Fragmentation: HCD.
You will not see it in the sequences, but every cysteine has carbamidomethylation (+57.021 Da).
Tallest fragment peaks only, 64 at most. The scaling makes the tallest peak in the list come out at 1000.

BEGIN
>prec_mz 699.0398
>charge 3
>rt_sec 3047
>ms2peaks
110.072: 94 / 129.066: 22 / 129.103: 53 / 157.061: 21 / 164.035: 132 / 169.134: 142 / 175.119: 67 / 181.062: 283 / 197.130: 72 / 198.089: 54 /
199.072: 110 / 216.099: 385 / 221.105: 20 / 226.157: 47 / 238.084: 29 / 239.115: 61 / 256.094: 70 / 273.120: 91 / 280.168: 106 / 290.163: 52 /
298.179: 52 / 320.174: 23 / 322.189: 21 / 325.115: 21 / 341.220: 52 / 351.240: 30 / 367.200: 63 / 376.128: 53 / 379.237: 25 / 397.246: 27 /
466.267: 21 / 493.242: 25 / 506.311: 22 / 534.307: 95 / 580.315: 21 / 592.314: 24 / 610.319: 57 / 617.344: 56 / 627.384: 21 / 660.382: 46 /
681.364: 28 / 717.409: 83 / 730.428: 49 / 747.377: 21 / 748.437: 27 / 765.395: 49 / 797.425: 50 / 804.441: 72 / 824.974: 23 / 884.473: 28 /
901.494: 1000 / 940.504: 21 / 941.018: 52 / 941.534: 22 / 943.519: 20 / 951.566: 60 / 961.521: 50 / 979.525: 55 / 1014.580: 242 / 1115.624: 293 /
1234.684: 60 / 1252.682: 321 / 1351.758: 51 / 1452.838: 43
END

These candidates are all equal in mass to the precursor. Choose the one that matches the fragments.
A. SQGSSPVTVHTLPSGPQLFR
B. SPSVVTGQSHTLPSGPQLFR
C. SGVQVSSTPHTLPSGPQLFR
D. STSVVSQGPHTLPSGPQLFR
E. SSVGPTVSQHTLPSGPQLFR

A, i.e. SQGSSPVTVHTLPSGPQLFR. Matches (b and y ions) = 14 for A, 9 for B, 9 for C, 9 for D and 9 for E.

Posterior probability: 99%
Fragment annotation: 175.119 y1, 322.189 y2, 660.382 y5, 717.409 y6, 804.441 y7, 901.494 y8, 1014.580 y9, 1115.624 y10, 1252.682 y11, 1351.758 y12, 824.974 y15^2+, 940.504 y18^2+, 216.099 b2, 273.120 b3, 884.473 y8-NH3, 1234.684 y11-H2O, 198.089 b2-H2O, 199.072 b2-NH3, 256.094 b3-NH3, 169.134 internal PV-CO, 197.130 internal PV, 221.105 internal HT-H2O, 239.115 internal HT, 280.168 internal PVT-H2O, 298.179 internal PVT, 397.246 internal PVTV, 534.307 internal PVTVH, 580.315 internal PSGPQL, 110.072 imm(H)